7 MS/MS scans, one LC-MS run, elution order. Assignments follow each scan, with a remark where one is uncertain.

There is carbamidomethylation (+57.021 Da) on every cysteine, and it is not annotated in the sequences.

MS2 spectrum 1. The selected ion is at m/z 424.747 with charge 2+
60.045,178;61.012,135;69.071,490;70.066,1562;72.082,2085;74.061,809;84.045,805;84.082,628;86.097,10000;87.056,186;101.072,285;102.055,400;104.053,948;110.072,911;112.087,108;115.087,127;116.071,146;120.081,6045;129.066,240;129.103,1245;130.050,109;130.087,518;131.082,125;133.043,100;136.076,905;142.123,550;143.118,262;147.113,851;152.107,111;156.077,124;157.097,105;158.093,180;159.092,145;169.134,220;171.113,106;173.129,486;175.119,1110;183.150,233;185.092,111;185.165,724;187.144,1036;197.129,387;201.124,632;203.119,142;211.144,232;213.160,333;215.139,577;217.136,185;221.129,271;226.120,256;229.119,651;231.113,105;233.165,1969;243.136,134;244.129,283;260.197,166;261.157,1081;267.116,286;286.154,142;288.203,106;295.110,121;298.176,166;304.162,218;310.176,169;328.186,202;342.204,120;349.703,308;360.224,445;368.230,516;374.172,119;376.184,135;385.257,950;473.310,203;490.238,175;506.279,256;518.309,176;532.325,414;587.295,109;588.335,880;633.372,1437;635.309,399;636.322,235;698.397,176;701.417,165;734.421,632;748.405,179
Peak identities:
147.113,y1
360.224,y3
473.310,y4
701.417,y6
261.157,b2
376.184,b3
588.335,b5
129.103,y1-H2O
130.087,y1-NH3
244.129,y2-NH3
286.154,y5-NH3^2+
342.204,y6-H2O^2+
233.165,a2
185.165,IV-CO internal
201.124,ID-CO internal
213.160,IV internal
229.119,ID internal
328.186,DIV internal
72.082,imm(V)
84.082,imm(K-NH3)
86.097,imm(L/I)
87.056,imm(N)
120.081,imm(F)
Candidate peptides:
* FIDIVNK, probability 80%

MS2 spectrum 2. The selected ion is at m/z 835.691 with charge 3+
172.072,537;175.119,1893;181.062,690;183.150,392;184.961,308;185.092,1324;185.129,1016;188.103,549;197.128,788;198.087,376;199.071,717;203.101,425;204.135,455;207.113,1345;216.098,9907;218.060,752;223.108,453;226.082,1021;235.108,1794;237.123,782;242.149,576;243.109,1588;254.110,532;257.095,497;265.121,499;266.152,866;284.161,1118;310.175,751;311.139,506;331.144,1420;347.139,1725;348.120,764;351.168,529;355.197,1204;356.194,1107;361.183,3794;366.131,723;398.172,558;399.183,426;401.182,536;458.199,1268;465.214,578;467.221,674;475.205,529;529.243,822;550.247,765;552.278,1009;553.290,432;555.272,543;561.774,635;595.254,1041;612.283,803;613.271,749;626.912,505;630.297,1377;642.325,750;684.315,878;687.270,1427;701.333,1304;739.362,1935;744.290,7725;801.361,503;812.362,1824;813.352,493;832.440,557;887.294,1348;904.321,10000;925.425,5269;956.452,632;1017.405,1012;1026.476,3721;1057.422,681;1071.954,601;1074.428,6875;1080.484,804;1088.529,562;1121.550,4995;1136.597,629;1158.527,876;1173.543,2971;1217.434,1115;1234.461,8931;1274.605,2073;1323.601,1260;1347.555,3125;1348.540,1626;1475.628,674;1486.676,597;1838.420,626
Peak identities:
175.119,y1
361.183,y3
687.270,y6
744.290,y7
904.321,y8
1017.405,y9
1074.428,y10
1234.461,y11
1347.555,y12
216.098,b2
347.139,b3
630.297,b6
701.333,b7
1158.527,b11
458.199,y4-H2O
887.294,y8-NH3
1217.434,y11-NH3
198.087,b2-H2O
199.071,b2-NH3
612.283,b6-H2O
613.271,b6-NH3
188.103,a2
185.092,PS internal
218.060,CG internal
242.149,QL internal
243.109,QN internal
266.152,PSV-H2O internal
284.161,PSV internal
331.144,LCG internal
355.197,PSVA internal
356.194,NQL internal
Candidate peptides:
* TNMPSVASQNQLCGLCGN[-17.0265]NDGER, probability 35%
* TNMPSVASQNQLCGLCGNN[-17.0265]DGER, probability 35%
The site of the modification is ambiguous.

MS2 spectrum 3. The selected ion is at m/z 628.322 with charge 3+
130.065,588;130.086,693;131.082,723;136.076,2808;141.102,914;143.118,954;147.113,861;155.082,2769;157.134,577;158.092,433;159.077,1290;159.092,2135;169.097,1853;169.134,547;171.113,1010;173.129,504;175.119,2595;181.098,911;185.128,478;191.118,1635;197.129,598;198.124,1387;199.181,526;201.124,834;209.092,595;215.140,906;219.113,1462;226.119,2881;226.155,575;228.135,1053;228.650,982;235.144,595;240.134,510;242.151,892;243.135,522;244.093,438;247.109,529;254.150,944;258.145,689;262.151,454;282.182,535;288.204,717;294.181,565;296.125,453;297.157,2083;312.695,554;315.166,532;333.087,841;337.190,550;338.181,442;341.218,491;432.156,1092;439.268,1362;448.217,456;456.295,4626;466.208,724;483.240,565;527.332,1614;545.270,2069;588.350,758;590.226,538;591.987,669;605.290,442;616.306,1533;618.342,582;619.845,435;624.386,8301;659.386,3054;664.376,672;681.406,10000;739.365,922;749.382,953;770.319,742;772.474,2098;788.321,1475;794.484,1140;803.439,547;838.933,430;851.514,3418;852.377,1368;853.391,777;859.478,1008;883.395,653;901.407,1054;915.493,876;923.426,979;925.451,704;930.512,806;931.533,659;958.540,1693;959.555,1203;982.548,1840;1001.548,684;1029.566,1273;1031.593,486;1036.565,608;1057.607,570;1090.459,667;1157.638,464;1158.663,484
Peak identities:
175.119,y1
288.204,y2
456.295,y4
228.650,y4^2+
527.332,y5
624.386,y6
312.695,y6^2+
681.406,y7
794.484,y8
851.514,y9
982.548,y10
159.077,b2
258.145,b3
315.166,b4
590.226,b6
788.321,b8
901.407,b9
158.092,y1-NH3
439.268,y4-NH3
664.376,y7-NH3
240.134,b3-H2O
297.157,b4-H2O
770.319,b8-H2O
883.395,b9-H2O
131.082,a2
141.102,PA-CO internal
143.118,AV-CO internal
155.082,GP internal
157.134,AI-CO internal
169.097,PA internal
171.113,AV internal
185.128,AI internal
197.129,TI-H2O internal
215.140,TI internal
226.119,GPA internal
228.135,AVG internal
282.182,PAI internal
333.087,GCD internal
337.190,PAPA internal
432.156,VGCD internal
Candidate peptides:
* SAVGCDPTIMGIGPAPAIR, probability 99%
Calculated monoisotopic mass: 1881.9441 Da; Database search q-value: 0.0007; Peptide ends: one end was not made by the enzyme

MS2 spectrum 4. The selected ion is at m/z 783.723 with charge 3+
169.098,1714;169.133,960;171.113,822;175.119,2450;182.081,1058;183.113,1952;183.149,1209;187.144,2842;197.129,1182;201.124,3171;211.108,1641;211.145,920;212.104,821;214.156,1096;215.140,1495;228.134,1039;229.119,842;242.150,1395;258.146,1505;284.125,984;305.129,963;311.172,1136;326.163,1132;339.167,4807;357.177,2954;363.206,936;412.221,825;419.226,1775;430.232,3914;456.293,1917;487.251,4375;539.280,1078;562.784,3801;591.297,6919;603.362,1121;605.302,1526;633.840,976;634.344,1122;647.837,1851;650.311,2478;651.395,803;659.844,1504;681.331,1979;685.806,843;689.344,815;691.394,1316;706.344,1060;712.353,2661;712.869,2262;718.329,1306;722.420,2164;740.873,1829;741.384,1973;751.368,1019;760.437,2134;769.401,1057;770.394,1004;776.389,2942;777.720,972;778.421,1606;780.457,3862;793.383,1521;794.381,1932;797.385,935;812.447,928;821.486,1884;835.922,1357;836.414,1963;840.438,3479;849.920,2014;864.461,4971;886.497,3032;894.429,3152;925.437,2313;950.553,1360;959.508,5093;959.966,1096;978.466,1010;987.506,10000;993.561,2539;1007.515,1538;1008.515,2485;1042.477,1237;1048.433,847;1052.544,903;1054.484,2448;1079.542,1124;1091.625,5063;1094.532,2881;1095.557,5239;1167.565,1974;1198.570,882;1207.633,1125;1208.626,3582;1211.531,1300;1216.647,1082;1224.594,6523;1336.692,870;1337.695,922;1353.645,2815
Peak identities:
430.232,y4
487.251,y5
650.311,y6
797.385,y7
925.437,y9
1054.484,y10
1167.565,y11
1224.594,y12
681.331,y13^2+
769.401,b6
840.438,b7
987.506,b8
562.784,b9^2+
591.297,b10^2+
647.837,b11^2+
712.353,b12^2+
740.873,b13^2+
776.389,b14^2+
849.920,b15^2+
959.966,b17^2+
258.146,y2-H2O
412.221,y4-H2O
326.163,b2-NH3
812.447,a7
959.508,a8
777.720,p-NH3^3+
212.104,GPG internal
284.125,PGE internal
357.177,GIEG internal
419.226,SLAF internal
Candidate peptides:
* WREPSLAFHGIEGAFYGPGEK picked at isotope +1, probability 99%
Calculated monoisotopic mass: 2347.1386 Da; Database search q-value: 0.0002

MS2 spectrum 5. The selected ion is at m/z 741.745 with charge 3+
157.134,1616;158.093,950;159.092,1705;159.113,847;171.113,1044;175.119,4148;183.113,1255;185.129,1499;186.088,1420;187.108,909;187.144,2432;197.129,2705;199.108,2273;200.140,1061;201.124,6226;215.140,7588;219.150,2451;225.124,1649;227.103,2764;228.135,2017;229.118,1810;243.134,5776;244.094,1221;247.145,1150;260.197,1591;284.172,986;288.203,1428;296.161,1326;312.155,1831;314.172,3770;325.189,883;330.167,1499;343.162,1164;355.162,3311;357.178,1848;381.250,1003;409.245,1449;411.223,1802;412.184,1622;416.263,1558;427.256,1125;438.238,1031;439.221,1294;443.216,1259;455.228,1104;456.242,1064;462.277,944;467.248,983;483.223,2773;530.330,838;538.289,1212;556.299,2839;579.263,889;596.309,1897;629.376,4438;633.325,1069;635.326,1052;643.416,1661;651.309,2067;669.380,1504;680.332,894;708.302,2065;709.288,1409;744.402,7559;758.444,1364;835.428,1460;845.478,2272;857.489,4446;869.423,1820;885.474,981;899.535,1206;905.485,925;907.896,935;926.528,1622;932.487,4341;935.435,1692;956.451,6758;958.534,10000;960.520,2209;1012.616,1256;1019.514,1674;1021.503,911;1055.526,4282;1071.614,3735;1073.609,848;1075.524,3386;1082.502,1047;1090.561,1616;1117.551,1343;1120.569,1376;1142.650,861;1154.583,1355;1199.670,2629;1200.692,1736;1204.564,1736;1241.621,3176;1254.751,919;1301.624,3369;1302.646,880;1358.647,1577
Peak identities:
175.119,y1
288.203,y2
416.263,y3
629.376,y5
744.402,y6
857.489,y7
958.534,y8
1071.614,y9
1142.650,y10
1199.670,y11
243.134,b2
314.172,b3
427.256,b4
556.299,b5
669.380,b6
158.093,y1-NH3
225.124,b2-H2O
296.161,b3-H2O
409.245,b4-H2O
538.289,b5-H2O
215.140,a2
312.155,TID-H2O internal
330.167,TID internal
343.162,IDN internal
355.162,PEQ internal
412.184,PEQG internal
483.223,PEQGA internal
596.309,PEQGAI internal
Candidate peptides:
* EIAIEIPEQGAITIDNVQLR picked at isotope +1, probability 99%
Calculated monoisotopic mass: 2221.1954 Da; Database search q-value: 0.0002

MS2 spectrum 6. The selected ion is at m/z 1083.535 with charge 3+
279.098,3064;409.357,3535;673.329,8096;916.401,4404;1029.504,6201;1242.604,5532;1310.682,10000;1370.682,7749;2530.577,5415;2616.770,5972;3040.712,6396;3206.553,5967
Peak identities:
673.329,y5
1029.504,y8
1370.682,y11
279.098,b2
Candidate peptides:
* YDAPASTTMSAILLDDVINNLELNPEHYK picked at isotope +1, probability 60%

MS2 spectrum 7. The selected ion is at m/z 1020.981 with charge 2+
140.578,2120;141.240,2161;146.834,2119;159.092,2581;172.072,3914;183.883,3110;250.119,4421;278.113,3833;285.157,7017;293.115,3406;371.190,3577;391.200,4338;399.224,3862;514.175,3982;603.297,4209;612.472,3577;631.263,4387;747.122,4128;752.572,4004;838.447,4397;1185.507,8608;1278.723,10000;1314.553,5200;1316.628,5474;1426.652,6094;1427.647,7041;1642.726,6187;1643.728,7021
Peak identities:
1185.507,y10
1314.553,y11
1427.647,y12
1643.728,y14
172.072,b2
285.157,b3
159.092,imm(W)
Candidate peptides:
* NGLISEIQ[+0.9840]FSSEDAEWSK, probability 55%
* NGLISEIQFSSEDAEWSK picked at isotope +1, probability 35%
The extra dalton could be deamidation or an isotope peak.

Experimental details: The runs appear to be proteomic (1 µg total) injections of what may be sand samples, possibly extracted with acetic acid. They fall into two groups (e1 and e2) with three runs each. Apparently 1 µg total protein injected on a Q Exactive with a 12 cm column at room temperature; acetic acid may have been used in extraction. The peptides come from proteins digested with trypsin. Fragmentation technique: HCD.